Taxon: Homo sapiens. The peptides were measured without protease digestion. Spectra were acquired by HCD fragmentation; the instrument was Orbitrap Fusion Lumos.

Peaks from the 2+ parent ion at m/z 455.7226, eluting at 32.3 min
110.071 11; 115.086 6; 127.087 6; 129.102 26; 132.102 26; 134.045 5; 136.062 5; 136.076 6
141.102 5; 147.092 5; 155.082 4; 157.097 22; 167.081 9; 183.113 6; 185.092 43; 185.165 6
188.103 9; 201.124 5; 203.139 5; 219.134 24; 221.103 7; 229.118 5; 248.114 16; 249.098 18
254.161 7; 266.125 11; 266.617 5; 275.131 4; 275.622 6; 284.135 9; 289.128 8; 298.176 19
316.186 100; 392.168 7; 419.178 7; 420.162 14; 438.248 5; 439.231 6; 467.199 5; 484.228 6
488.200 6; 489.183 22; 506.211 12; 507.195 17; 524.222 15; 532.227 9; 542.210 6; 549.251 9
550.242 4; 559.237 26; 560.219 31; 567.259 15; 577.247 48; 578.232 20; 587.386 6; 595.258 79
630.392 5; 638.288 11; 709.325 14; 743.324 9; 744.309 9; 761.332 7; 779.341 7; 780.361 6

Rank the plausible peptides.
1. QHGNSAPSL (firm)

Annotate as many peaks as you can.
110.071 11 [Imm-H]; 115.086 6 [?]; 127.087 6 [?]; 129.102 26 [?]; 132.102 26 [y1]; 134.045 5 [?]; 136.062 5 [?]; 136.076 6 [?]
141.102 5 [?]; 147.092 5 [?]; 155.082 4 [?]; 157.097 22 [int(PS-CO)]; 167.081 9 [int(PS-H2O)]; 183.113 6 [?]; 185.092 43 [int(PS)]; 185.165 6 [?]
188.103 9 [?]; 201.124 5 [y2-H2O]; 203.139 5 [?]; 219.134 24 [y2]; 221.103 7 [?]; 229.118 5 [?]; 248.114 16 [b2-H2O]; 249.098 18 [b2-NH3]
254.161 7 [?]; 266.125 11 [b2]; 266.617 5 [?]; 275.131 4 [?]; 275.622 6 [?]; 284.135 9 [?]; 289.128 8 [b6-H2O++]; 298.176 19 [y3-H2O]
316.186 100 [y3]; 392.168 7 [?]; 419.178 7 [b4-H2O]; 420.162 14 [b4-NH3]; 438.248 5 [?]; 439.231 6 [?]; 467.199 5 [?]; 484.228 6 [?]
488.200 6 [?]; 489.183 22 [?]; 506.211 12 [b5-H2O]; 507.195 17 [b5-NH3]; 524.222 15 [b5]; 532.227 9 [?]; 542.210 6 [?]; 549.251 9 [?]
550.242 4 [?]; 559.237 26 [?]; 560.219 31 [?]; 567.259 15 [?]; 577.247 48 [b6-H2O]; 578.232 20 [b6-NH3]; 587.386 6 [?]; 595.258 79 [b6]
630.392 5 [?]; 638.288 11 [?]; 709.325 14 [?]; 743.324 9 [?]; 744.309 9 [?]; 761.332 7 [b8-H2O]; 779.341 7 [b8]; 780.361 6 [?]

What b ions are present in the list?
b2, b5, b6 and b8.

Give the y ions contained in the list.
y1, y2 and y3.

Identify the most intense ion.
m/z: 316.186 | Ion: y3 | Description: the last 3 residues (PSL), charge 1+

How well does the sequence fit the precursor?
m/z calculated: 455.7225. Resulting error: +0.2 ppm.